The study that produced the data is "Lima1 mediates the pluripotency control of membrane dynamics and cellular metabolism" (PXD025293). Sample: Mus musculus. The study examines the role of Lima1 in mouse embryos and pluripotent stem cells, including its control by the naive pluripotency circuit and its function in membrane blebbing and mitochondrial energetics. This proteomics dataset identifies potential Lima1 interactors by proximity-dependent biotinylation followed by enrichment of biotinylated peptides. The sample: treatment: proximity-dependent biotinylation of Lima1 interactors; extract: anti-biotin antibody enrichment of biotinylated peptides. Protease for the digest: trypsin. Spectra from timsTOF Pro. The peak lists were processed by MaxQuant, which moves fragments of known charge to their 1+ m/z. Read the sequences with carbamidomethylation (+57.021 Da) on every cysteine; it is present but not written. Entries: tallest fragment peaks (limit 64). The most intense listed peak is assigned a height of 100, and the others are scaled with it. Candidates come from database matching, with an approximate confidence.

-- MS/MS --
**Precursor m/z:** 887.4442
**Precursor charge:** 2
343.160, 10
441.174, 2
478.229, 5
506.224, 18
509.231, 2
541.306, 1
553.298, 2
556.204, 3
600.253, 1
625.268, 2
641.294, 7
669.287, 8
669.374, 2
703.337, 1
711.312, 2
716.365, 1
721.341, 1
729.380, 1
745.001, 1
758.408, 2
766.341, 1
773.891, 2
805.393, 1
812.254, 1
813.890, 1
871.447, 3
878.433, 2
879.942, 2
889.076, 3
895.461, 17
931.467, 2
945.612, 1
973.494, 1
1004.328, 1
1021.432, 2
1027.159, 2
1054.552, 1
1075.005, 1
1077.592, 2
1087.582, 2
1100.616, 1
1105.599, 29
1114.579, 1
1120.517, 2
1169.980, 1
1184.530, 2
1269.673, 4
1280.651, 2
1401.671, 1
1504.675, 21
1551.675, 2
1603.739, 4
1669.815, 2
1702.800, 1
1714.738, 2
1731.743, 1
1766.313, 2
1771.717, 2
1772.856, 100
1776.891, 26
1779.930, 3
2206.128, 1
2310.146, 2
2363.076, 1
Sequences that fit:
1. DINYYPIPEAHLSNK	90%
Elemental formula: C81H120N20O25
Monoisotopic mass: 1772.8733 Da
Matched intensity: 31%
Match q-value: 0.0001
Protein's organism: Mus musculus
Specificity: one end was not made by the enzyme
Fragment ions:
ion	m/z
b3	343.160
NYY internal	441.174
a4	478.229
b4	506.224
y10++	553.298
a5	641.294
b5	669.287
y12++	716.365
b6	766.341
b14-H2O++	805.393
p-H2O++	878.433
y8	895.461
y10-H2O	1087.582
y10	1105.599